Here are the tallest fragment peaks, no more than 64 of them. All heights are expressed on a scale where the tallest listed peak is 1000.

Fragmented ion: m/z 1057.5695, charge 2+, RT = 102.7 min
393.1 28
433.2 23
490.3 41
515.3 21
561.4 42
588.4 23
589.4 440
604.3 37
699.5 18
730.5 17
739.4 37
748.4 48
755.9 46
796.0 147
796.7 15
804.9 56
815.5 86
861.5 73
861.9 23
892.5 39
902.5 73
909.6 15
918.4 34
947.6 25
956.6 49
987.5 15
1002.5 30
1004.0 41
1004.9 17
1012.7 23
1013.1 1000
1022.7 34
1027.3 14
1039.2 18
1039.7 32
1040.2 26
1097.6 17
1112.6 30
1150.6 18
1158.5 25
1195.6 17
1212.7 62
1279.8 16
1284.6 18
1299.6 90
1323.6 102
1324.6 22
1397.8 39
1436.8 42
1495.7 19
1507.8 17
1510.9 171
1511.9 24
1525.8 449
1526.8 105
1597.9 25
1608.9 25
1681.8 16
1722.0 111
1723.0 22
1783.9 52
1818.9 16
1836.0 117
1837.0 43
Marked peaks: [(604.3, "y6"), (1002.5, "y10"), (1212.7, "y12 +PL"), (1299.6, "y13 +S"), (1525.8, "y15 +PE"), (433.2, "b2 +(+304.21)-GA"), (490.3, "b3 +G"), (589.4, "b4 +V"), (815.5, "b6 +PE"), (902.5, "b7 +S"), (1112.6, "b9 +PL"), (1284.6, "b11 +GD"), (1397.8, "b12 +L"), (1510.9, "b13 +I"), (1597.9, "b14 +S"), (1783.9, "b16 +DA"), (1097.6, "y11-18"), (1507.8, "y15-18"), (561.4, "a4"), (1511.9, "b13 iso1"), (1526.8, "y15 iso1")]
Proposed sequence: (+304.21)-GAGVPESPLGDLISDAQLA (confident, 99%)
Modifications: a TMTpro tag on the N-terminus; Calculated monoisotopic mass: 2113.1228 Da; Precursor error: +0.8 ppm; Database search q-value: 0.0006; From protein: 5'-nucleotidase (KY5_3801c, A0A291QAT5)

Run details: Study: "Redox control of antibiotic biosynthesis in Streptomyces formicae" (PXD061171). The sample was sourced from Streptomyces formicae. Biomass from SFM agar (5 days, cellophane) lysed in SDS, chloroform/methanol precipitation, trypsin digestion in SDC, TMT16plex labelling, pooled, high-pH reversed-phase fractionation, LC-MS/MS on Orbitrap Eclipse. Sample details: material: whole-cell biomass; medium: SFM agar; time: 5 days growth. Digestion enzyme: trypsin. MS/MS on Orbitrap Eclipse, fragmentation by CID. The fragment scans are low resolution (about ±0.5 m/z).